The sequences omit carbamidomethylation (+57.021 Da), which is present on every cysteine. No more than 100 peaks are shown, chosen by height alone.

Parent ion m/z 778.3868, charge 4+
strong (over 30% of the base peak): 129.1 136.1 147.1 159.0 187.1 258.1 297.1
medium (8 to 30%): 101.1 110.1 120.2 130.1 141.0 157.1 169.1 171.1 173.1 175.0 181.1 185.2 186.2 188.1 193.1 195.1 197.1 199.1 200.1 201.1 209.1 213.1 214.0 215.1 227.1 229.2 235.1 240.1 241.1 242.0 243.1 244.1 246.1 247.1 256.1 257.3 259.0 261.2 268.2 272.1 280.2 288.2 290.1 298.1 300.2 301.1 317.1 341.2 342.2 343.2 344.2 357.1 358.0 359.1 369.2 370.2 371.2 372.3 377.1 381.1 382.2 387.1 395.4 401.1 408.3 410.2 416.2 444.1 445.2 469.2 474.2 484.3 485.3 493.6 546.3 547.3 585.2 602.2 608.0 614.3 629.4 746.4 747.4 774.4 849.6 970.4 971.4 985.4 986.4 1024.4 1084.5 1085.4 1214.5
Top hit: DAAIEPAQIGYVNAHGTSTPAGDKAETQAVK
Match confidence: probable, 90%
Runners-up: none in contention
PTMs: none
Calculated monoisotopic mass: 3109.5316 Da
Precursor mass error: -4.3 ppm
Measured neutral mass: 3109.518 Da
Order not shown by the fragments: D1-A2, E5-A14, H15-T19, P20-K24, A25-E26
Marked peaks: {"110.1": "immonium H", "129.1": "y_1-H2O", "136.1": "immonium Y", "147.1": "y_1", "159.0": "a_2", "169.1": "b_2-H2O", "187.1": "b_2", "240.1": "b_3-H2O", "246.1": "y_2", "258.1": "b_3", "317.1": "y_3", "371.2": "b_4", "445.2": "y_4", "546.3": "y_5", "746.4": "y_7", "849.6": "y_17++", "1214.5": "y_12"}

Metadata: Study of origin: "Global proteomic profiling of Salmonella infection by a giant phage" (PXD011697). The sample under study is from Salmonella phage SPN3US. Sample conditions: material: cells; medium: M9CA medium with glucose. The peptides come from proteins digested with trypsin. Measurements were performed with Orbitrap Fusion Lumos as the instrument. MS2 resolution: low (0.5 m/z tolerance).